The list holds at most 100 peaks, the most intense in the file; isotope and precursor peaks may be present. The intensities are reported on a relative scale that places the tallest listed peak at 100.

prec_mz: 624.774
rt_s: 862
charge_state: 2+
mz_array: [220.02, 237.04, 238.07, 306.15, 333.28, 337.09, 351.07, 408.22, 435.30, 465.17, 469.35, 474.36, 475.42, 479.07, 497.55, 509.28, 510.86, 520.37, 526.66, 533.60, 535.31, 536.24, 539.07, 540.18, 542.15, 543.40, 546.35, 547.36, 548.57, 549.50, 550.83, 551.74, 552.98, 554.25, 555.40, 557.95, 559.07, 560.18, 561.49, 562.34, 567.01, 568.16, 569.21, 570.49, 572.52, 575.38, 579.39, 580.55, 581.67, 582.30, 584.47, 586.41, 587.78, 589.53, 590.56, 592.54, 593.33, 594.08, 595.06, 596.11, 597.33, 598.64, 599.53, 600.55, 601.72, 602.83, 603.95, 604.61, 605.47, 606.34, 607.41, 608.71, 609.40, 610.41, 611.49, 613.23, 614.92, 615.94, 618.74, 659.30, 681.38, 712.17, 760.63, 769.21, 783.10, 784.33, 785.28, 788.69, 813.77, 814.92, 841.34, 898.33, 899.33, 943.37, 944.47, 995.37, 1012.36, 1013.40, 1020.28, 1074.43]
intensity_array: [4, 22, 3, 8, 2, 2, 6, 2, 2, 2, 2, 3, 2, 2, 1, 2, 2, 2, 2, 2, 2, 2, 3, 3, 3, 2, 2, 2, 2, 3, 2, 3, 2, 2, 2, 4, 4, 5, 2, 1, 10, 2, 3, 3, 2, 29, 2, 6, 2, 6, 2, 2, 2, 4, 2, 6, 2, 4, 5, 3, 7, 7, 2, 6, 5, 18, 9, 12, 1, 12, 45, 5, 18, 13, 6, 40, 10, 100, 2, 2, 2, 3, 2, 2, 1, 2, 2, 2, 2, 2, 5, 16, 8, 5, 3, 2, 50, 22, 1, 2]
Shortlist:
1) VHNGGGYEEMR (confidence 99%)
Monoisotopic mass: 1247.5353 Da; Intensity explained: 41%; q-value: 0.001; Residues the ladder does not order: G6-E9, M10-R11
Matched peaks:
237.04: b(2)
306.15: y(2)
351.07: b(3)
575.38: y(10)++
615.94: prec-H2O++
784.33: y(6)
841.34: y(7)
898.33: y(8)
899.33: y(8) 13C
943.37: b(9)
944.47: b(9) 13C
995.37: y(9)-NH3
1012.36: y(9)
1013.40: y(9) 13C

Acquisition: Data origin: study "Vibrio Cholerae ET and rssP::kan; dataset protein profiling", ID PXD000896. This sample is of Vibrio cholerae origin. Pooled culture supernatants (20 µg protein) run on 10% Bis-Tris gel, cut into ten segments, reduced, alkylated, trypsin-digested; nanoLC-MS/MS on NanoAcquity with LTQ Orbitrap Velos, data-dependent top-15 acquisition. Digested with trypsin. What were the spectra measured on? LTQ Orbitrap Velos. MS2 resolution: low (0.5 m/z tolerance).